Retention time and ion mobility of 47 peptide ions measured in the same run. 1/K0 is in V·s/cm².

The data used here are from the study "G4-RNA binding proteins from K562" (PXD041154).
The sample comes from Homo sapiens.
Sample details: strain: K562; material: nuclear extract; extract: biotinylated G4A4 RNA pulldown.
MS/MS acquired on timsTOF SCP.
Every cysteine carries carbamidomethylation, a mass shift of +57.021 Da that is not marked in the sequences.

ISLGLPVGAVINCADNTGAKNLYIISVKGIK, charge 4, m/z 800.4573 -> 1/K0 1.017, RT 40.6 min
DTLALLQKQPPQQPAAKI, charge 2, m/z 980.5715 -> 1/K0 1.190, RT 25.7 min
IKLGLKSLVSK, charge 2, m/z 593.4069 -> 1/K0 0.934, RT 20.1 min
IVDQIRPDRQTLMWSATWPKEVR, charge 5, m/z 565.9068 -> 1/K0 0.893, RT 28.8 min
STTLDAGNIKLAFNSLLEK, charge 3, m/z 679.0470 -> 1/K0 0.833, RT 38.3 min
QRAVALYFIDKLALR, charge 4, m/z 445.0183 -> 1/K0 0.763, RT 34.8 min
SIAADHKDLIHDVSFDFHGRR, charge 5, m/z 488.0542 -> 1/K0 0.832, RT 22.0 min
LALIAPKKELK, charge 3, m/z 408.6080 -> 1/K0 0.725, RT 15.8 min
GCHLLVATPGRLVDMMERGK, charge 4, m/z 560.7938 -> 1/K0 0.827, RT 29.0 min
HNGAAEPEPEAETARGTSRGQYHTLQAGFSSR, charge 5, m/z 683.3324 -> 1/K0 0.953, RT 15.6 min
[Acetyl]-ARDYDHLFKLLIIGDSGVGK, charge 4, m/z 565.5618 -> 1/K0 0.843, RT 40.3 min
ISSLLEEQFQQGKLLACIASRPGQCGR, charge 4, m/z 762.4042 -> 1/K0 0.969, RT 34.4 min
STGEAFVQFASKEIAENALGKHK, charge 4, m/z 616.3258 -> 1/K0 0.821, RT 34.0 min
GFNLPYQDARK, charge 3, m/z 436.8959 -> 1/K0 0.723, RT 21.0 min
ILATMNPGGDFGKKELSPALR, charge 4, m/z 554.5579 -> 1/K0 0.884, RT 24.5 min
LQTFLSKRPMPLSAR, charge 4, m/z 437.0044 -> 1/K0 0.779, RT 21.5 min
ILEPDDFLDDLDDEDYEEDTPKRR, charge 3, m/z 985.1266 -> 1/K0 0.978, RT 35.1 min
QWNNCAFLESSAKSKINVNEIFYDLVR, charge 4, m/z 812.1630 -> 1/K0 0.989, RT 42.2 min
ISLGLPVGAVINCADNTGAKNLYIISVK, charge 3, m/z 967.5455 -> 1/K0 1.036, RT 41.6 min
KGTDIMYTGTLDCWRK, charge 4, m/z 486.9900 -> 1/K0 0.793, RT 24.0 min
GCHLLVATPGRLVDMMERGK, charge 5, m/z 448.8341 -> 1/K0 0.790, RT 29.1 min
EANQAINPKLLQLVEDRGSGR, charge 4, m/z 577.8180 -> 1/K0 0.857, RT 29.2 min
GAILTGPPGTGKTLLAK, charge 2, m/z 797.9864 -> 1/K0 1.070, RT 22.1 min
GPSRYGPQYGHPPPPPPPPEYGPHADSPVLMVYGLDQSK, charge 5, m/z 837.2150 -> 1/K0 1.112, RT 29.0 min
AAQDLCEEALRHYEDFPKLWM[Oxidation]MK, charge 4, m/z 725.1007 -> 1/K0 0.943, RT 35.9 min
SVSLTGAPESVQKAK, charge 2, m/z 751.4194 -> 1/K0 1.085, RT 15.2 min
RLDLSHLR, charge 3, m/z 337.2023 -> 1/K0 0.680, RT 17.3 min
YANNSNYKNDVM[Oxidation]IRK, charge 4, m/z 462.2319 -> 1/K0 0.754, RT 12.4 min
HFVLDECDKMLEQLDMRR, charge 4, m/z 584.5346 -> 1/K0 0.836, RT 29.7 min
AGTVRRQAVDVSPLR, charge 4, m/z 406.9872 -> 1/K0 0.755, RT 13.9 min
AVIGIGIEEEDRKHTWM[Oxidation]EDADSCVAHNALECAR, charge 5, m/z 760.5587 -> 1/K0 0.974, RT 25.6 min
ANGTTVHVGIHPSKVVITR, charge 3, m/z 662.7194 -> 1/K0 0.904, RT 15.9 min
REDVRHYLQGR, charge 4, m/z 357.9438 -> 1/K0 0.691, RT 14.2 min
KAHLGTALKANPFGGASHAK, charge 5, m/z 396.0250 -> 1/K0 0.750, RT 13.6 min
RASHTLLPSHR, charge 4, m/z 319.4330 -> 1/K0 0.673, RT 7.6 min
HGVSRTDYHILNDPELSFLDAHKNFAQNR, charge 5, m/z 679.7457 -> 1/K0 0.940, RT 27.1 min
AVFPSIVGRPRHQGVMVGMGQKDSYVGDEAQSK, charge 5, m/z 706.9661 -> 1/K0 0.963, RT 21.9 min
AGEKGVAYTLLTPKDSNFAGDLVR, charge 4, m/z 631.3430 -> 1/K0 0.909, RT 29.8 min
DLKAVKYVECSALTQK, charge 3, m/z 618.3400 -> 1/K0 0.881, RT 23.6 min
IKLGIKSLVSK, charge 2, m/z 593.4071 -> 1/K0 0.934, RT 20.1 min
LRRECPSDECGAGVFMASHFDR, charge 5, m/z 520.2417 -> 1/K0 0.811, RT 21.7 min
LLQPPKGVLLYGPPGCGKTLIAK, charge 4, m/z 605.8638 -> 1/K0 0.940, RT 28.1 min
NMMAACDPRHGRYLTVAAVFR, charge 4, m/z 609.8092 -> 1/K0 0.906, RT 26.4 min
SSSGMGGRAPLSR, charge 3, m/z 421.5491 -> 1/K0 0.729, RT 11.0 min
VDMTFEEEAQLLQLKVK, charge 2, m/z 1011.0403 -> 1/K0 1.242, RT 35.6 min
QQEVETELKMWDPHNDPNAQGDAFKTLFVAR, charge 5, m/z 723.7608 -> 1/K0 1.005, RT 34.5 min
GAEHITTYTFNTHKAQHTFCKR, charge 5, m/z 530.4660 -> 1/K0 0.800, RT 14.3 min